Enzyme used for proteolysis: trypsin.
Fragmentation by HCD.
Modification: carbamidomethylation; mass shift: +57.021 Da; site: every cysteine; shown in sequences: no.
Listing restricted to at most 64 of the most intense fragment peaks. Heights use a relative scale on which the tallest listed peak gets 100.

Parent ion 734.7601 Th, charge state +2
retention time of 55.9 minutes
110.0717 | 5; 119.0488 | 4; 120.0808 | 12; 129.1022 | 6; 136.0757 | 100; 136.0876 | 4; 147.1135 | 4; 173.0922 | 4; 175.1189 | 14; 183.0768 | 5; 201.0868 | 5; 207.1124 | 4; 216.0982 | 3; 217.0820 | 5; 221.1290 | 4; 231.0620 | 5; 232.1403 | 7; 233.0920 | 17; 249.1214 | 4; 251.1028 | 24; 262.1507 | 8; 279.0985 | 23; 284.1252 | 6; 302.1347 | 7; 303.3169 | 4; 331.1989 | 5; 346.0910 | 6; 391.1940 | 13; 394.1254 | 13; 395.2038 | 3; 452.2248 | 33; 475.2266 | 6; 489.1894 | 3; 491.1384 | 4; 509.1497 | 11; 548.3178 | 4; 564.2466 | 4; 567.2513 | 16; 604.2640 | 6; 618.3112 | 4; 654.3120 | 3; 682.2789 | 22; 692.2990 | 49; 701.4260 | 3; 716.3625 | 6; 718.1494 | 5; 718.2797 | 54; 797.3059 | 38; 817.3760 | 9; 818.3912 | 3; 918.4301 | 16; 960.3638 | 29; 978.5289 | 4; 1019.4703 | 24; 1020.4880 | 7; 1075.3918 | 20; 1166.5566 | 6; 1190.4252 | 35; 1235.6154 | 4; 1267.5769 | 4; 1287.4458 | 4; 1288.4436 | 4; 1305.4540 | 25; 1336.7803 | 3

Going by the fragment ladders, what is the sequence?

Since the precursor at m/z 734.7601 has charge 2+, its neutral mass is 1467.506 Da.

y ions read from the C-terminal end; the starting point is water plus a proton (19.018):
y1 175.1189: +156.1011 = R
y2 232.1403: +57.0214 = G
y3 395.2038: +163.0635 = Y
y4 452.2248: +57.0210 = G
y5 567.2513: +115.0265 = D
y6 682.2789: +115.0276 = D
y7 797.3059: +115.0270 = D
y8 960.3638: +163.0579 = Y
y9 1075.3918: +115.0280 = D
y10 1190.4252: +115.0334 = D
y11 1305.4540: +115.0288 = D
Beyond the last y ion, up to the whole peptide (MH+): 163.06 = Y

From the N-terminus, the b series, with one proton (1.007) as its origin:
b2 279.0985: +278.0912 = a gap that may be D + Y, or F + M, or M + M(+15.99) (this step gives no order)
b3 394.1254: +115.0269 = D
b4 509.1497: +115.0243 = D

The match is YDDDYDDDGYGR (calculated mass 1467.506 Da).

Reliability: almost certain, 99%
Fragment assignments: imm. Y = 136.0757, y7 = 797.3059, y10 = 1190.4252, y4 = 452.2248, y8 = 960.3638, y11 = 1305.4540, a2 = 251.1028, b2 = 279.0985, y6 = 682.2789, y9 = 1075.3918, y5 = 567.2513, y1 = 175.1189, b3 = 394.1254, b4 = 509.1497, y2 = 232.1403, internal-DDD = 346.0910, internal-DD = 231.0620, b4-H2O = 491.1384, y11-H2O iso1 = 1288.4436, y11-H2O = 1287.4458, y3 = 395.2038